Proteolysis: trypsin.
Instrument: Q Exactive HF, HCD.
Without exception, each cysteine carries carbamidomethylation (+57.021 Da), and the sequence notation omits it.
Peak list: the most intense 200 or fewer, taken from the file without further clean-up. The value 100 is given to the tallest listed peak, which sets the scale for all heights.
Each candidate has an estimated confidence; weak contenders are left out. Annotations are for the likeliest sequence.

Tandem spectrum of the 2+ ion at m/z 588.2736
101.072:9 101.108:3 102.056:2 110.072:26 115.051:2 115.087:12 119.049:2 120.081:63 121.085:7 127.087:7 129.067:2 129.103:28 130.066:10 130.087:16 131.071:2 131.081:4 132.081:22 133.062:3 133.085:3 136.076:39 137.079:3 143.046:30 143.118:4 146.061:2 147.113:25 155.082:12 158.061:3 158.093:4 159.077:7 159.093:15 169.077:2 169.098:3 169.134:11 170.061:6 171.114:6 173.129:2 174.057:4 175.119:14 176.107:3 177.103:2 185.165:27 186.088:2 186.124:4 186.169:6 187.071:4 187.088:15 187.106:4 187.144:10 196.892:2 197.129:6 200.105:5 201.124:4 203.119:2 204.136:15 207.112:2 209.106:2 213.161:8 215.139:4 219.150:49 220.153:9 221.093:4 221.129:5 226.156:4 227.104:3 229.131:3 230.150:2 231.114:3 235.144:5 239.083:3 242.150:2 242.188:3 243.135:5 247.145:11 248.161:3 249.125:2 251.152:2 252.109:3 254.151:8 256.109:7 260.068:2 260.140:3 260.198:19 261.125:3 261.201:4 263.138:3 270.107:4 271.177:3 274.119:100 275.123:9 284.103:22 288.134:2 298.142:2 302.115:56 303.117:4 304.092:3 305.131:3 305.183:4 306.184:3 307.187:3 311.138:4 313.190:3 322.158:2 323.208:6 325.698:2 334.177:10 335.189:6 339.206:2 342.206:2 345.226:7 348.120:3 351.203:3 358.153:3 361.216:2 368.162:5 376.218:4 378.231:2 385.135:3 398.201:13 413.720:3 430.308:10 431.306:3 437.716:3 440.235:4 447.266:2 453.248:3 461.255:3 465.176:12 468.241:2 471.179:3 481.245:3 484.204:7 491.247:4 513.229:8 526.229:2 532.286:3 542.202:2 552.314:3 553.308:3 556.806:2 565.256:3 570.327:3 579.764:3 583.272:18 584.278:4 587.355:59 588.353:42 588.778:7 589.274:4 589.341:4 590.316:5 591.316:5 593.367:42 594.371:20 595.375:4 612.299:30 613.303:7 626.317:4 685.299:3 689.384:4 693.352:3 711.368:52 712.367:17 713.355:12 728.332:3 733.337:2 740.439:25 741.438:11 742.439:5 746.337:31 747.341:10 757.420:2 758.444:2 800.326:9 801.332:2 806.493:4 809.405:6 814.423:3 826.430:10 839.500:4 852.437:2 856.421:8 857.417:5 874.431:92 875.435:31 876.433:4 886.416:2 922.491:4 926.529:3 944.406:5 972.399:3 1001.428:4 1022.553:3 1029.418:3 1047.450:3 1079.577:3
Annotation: 274.119 a2, 874.431 y8, 302.115 b2, 711.368 y7, 136.076 imm Y, 875.435 y8 iso1, 612.299 y6, 129.103 y1-H2O, 147.113 y1, 284.103 b2-H2O, 712.367 y7 iso1, 130.087 y1-NH3, 159.093 imm W, 204.136 y2, 465.176 b3, 800.326 b6, 275.123 a2 iso1, 856.421 y8-H2O, 513.229 y5, 613.303 y6 iso1, 857.417 y8-H2O iso1, 186.124 y2-H2O, 376.218 y4, 876.433 y8 iso2, 305.183 y3, 303.117 b2 iso1, 187.106 y2-NH3, 693.352 y7-H2O, 101.108 imm K, 137.079 imm Y iso1, 437.716 y8 2+, 579.764 parent-NH3 2+, 801.332 b6 iso1, 298.142 y6-NH3 2+
Sequences that fit: {"DWYVVDATGK, carrying a sodium ion in place of a proton (+21.982 Da) at an undetermined site": "90%"}
Observed mass: 1174.533 Da